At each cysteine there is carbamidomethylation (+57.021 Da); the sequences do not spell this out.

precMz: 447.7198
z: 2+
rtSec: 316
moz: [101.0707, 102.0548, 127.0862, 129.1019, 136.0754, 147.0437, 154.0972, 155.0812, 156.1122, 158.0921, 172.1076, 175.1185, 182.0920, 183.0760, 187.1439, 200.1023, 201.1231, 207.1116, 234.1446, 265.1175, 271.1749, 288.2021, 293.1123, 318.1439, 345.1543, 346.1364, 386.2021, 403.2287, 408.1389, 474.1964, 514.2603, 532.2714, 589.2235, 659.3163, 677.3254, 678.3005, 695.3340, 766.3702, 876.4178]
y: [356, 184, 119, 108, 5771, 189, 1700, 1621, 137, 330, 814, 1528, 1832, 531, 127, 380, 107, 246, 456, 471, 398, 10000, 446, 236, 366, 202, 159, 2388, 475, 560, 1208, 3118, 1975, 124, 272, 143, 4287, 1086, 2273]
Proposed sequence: QAYEDLR
ID confidence: likely
Alternatives: QAYEDIR [unlikely]
Assigned peaks under the best match: y2 (288.20); Imm-Y (136.08); y5 (695.33); y4 (532.27); y3 (403.23); b5-H2O (589.22); b2-H2O (182.09); y1 (175.12); y4-H2O (514.26); y6 (766.37); a2 (172.11); b4-H2O (474.20); b2-NH3 (183.08); int(YED) (408.14); int(YE-CO) (265.12); int(YE) (293.11); y2-NH3 (271.17); b2 (200.10); b3-H2O (345.15); a1 (101.07); y1-NH3 (158.09); y5-H2O (677.33); b3-NH3 (346.14); Imm-E (102.05); y3-NH3 (386.20); y5-NH3 (678.30)

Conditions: Enzymatic digestion was performed using trypsin. MS/MS acquired on Orbitrap Fusion Lumos.